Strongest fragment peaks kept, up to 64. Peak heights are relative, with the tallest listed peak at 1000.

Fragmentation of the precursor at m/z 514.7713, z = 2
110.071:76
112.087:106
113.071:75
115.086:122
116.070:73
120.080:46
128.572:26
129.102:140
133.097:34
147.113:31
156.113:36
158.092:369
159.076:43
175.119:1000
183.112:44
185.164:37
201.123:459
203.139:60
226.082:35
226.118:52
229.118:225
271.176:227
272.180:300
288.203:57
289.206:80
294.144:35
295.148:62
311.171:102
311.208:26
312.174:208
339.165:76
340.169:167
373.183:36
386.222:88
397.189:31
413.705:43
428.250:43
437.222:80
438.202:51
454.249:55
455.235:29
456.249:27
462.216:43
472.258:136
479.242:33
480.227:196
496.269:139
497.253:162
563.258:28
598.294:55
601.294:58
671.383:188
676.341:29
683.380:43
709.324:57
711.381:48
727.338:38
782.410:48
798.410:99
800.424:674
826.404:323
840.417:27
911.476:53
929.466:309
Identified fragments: y2 = 203.14, y5 = 428.25, y7 = 671.38, y8 = 800.42, y9 = 929.47, b2 = 229.12, b5 = 601.29, b8 = 826.40, b8(2+) = 413.71, y8-H2O = 782.41, a2 = 201.12, a8 = 798.41, internal PGA = 226.12, internal ESR = 373.18, R-NH3 immonium = 112.09
Peptide matches:
#1 VEESRPGAIA	high
Modifications: none; Formula: C43H73N13O16; Mass error: -1.7 ppm; Backbone bonds with an ion: 5 of 9; Measured neutral mass: 1027.528 Da; Residues whose order the peaks leave open: S4-R5, P6-A8, I9-A10

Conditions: The sample: organism: Glycine max; material: soybean protein isolate; extract: alkaline extraction, acid precipitation, soluble at pH 7.2, ultrafiltration 3 kDa. Protein digestion was performed with trypsin. Instrument: Orbitrap Exploris 480; fragmentation: HCD.